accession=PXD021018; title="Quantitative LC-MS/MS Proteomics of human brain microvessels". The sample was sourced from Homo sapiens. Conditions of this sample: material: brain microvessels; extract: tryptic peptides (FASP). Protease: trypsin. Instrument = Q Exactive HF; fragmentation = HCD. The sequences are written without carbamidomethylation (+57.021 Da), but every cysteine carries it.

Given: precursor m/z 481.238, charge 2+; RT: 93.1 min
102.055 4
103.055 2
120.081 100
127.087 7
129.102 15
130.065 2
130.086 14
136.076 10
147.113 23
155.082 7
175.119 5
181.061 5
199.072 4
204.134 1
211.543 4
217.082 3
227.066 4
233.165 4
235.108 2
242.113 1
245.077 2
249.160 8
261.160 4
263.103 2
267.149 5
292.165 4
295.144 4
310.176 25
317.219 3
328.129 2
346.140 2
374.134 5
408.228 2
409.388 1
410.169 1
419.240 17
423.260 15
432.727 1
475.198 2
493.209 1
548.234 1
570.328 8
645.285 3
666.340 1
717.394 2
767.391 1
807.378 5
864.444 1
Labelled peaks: y1 = 147.113, y2 = 310.176, y3 = 423.260, y4 = 570.328, y5 = 717.394, b2 = 245.077, y1-18 = 129.102, y1-17 = 130.086, y2-18 = 292.165, b2-18 = 227.066, b3-18 = 374.134, a1 = 102.055, a2 = 217.082, int(FL-28) = 233.165, int(DF-28) = 235.108, int(FL) = 261.160, int(DF) = 263.103, int(FF-28) = 267.149, int(FF) = 295.144, int(FFL) = 408.228, int(DFF) = 410.169, immonium F = 120.081, immonium Y = 136.076
First choice: EDFFLYK (confidence 0.99)
Modified residues: none
Elemental formula: C48H64N8O13
Share of listed intensity explained: 74%
Bond coverage: 5 of 6
Protein: Tubulointerstitial nephritis antigen-like (TINAGL1, Q9GZM7)
Protein positions: 371-377
Organism: Homo sapiens
Termini: one end was not made by the enzyme
Order not fixed by the main ion series: E1-D2